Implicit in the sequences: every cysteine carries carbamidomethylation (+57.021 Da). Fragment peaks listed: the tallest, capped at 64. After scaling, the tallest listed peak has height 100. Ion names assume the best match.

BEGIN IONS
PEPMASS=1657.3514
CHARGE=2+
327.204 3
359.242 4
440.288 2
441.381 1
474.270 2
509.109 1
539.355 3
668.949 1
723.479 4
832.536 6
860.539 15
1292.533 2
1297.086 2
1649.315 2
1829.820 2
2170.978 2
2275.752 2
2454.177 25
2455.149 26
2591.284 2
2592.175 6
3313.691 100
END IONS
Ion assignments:
mz,ion
3313.691,precursor
2454.177,y23
860.539,b8
723.479,b7
359.242,y3
327.204,b3
539.355,b5
440.288,b4
474.270,y4
Assignment: VLNLVLAHPSVGSVVTMCTPSATLNYDDLAR
Probability: 0.90
Modified residues: only the fixed ones | Calculated monoisotopic mass: 3312.6846 Da | Error: +1.1 ppm | Share of listed intensity explained: 74% | Protein: Acetyl-CoA synthetase (ADP-forming) (NVIE_024650, A0A060HJJ1) | Protein positions: 364-394 | Protein's organism: Nitrososphaera viennensis | Neutral mass: 3312.688 Da | Residues whose order the peaks leave open: V1-N3, L6-A7, P9-D27, L29-R31

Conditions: Derived from Nitrososphaera viennensis EN76. Sample details: strain: EN76; material: cells; treatment: copper limitation (TETA chelator); time: 13 days; extract: TRIzol protein extract. Protease: trypsin. Acquired on Q Exactive Plus. Fragments with a clear isotope pattern were recalculated as singly charged ions.